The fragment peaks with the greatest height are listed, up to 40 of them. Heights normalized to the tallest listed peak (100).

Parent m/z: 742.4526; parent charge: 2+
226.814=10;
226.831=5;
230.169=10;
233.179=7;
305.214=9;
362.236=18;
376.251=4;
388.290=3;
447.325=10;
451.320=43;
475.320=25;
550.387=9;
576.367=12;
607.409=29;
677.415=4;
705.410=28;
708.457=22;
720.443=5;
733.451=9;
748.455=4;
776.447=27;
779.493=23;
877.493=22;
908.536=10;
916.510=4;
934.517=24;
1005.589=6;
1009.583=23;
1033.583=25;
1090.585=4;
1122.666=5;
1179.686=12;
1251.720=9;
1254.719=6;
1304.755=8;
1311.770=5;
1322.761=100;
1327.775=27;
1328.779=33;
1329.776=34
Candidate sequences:
1) [+304.2071]-GITEATGVK[+304.2071]: almost certain
Chemical formula: C53[13C]14H116N12[15N]4O20
Calculated monoisotopic mass: 1482.8903 Da
Protein's organism: Bdellovibrio bacteriovorus
Fragment ions: 305.214: intact tag | 362.236: b1 | 447.325: a2 | 451.320: y1 | 475.320: b2 | 550.387: y2 | 576.367: b3 | 607.409: y3 | 677.415: a4 | 705.410: b4 | 708.457: y4 | 733.451: p-H2O^2 | 748.455: a5 | 776.447: b5 | 779.493: y5 | 877.493: b6 | 908.536: y6 | 916.510: b7-H2O | 934.517: b7 | 1005.589: a8 | 1009.583: y7 | 1033.583: b8 | 1122.666: y8

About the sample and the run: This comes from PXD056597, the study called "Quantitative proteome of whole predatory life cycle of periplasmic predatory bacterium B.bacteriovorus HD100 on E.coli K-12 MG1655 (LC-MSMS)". This one is from Bdellovibrio bacteriovorus HD100. Experimental condition: strain: HD100 and K-12 MG1655; material: cell pellet; genotype: wild type; medium: Ca/HEPES buffer. The proteins underwent trypsin digestion. MS/MS acquired on Orbitrap Fusion Lumos.